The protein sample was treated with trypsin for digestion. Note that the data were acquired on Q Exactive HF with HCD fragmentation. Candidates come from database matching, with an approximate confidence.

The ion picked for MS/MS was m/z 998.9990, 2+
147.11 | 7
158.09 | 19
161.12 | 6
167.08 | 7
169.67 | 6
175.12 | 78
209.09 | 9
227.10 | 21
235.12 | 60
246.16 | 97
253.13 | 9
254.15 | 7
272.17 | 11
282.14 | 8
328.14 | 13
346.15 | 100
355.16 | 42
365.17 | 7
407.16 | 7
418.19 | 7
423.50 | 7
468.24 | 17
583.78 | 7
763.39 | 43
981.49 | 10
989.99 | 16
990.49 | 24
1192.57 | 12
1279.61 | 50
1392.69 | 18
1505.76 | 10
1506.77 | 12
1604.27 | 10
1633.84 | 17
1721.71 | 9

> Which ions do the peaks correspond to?
158.09 = y1-NH3+, 175.12 = y1+, 209.09 = int PE-H2O, 227.10 = int PE, 235.12 = b2+, 246.16 = y2+, 346.15 = b3-H2O+, 355.16 = int PEQ, 468.24 = int PEQL, 763.39 = y7+, 989.99 = precursor-H2O++, 990.49 = precursor-NH3++, 1192.57 = y11+, 1279.61 = y12+, 1392.69 = y13+, 1505.76 = y14+, 1506.77 = y14+ isotope, 1633.84 = y15+

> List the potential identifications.
HPEQLISGKEDAANNFAR
How sure: almost certain
Other candidates: none in contention

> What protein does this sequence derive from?
Tubulin alpha-2 chain (TUBA2, P09205), residues 88 to 105 (other genes whose proteins hold it: 1).

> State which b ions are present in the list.
b2.